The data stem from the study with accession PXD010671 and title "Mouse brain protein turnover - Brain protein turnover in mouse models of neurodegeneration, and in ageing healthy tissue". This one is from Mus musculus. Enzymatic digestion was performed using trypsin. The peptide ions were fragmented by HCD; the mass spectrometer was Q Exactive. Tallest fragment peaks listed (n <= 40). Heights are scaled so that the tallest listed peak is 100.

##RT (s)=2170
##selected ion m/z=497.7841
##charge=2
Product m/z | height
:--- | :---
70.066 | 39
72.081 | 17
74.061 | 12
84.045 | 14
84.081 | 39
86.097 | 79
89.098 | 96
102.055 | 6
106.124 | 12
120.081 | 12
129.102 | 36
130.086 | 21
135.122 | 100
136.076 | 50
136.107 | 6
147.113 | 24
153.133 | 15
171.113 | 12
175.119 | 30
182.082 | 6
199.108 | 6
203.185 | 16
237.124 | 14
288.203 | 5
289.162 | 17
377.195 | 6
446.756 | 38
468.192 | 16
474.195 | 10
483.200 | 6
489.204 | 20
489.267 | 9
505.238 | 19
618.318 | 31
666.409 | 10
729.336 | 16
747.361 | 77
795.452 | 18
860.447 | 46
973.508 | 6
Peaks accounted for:
618.318  y4
747.361  y5
860.447  y6
489.267  p-NH3++
84.045  imm. E-H2O
86.097  imm. L/I
102.055  imm. E
136.076  imm. Y
Best hit: K[Label:13C(6)]LEHYHR[Label:13C(6)]
P(correct): 98%
Modified residues: a heavy SILAC label on K1 and a heavy SILAC label on R7
Calculated mass: 993.5547 Da
Mass error: -1.1 ppm
Intensity explained: 31%
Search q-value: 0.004
Protein match: Transmembrane and coiled-coil domains protein 1 (Tmcc1, Q69ZZ6)
Residues: 294-300
Organism: Mus musculus
Order not shown by the fragments: H4-R7